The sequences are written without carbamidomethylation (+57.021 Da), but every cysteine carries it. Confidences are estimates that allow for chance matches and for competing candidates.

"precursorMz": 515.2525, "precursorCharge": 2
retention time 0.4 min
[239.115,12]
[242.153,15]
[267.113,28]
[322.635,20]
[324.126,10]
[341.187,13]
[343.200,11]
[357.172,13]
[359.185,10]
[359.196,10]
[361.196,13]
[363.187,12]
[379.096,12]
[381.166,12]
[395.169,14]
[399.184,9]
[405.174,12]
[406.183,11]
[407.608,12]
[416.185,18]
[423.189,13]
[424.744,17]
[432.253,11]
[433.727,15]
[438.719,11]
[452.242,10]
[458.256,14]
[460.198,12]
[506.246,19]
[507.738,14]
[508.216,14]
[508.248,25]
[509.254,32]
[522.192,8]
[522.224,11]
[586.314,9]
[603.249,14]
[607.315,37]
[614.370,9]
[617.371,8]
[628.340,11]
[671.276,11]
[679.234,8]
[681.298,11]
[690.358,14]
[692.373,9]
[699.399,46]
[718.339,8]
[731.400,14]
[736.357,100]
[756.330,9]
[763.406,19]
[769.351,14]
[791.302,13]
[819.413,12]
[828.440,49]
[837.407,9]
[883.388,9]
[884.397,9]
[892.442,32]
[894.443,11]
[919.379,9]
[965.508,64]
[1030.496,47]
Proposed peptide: HELQVEM(ox)K - confident, 99%
Theoretical neutral mass: 1028.4961 Da; Share of listed intensity explained: 41%; Protein match: Diaphanous related formin 1 (DIAPH1, A0ABI0NVG4); Organism: Bos taurus
Peak assignments:
423.189 → y3 +EM(ox)K
763.406 → y6 +LQV
892.442 → y7 +E
267.113 → b2 +HE
508.248 → b4 +LQ
607.315 → b5 +V
736.357 → b6 +E
883.388 → b7 +M(ox)
405.174 → y3-H2O
458.256 → y4-CH4SO
586.314 → y5-CH4SO
699.399 → y6-CH4SO
828.440 → y7-CH4SO
718.339 → b6-H2O
239.115 → a2
506.246 → precursor-H2O++
357.172 → QVE internal
884.397 → b7 iso1

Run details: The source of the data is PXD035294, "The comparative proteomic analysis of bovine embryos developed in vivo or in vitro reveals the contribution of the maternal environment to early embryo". This one is from Bos taurus. Sample conditions: material: pool of 4 embryos; time: 8-12 cell stage. Digestion of the proteins employed trypsin. For these measurements the instrument was timsTOF.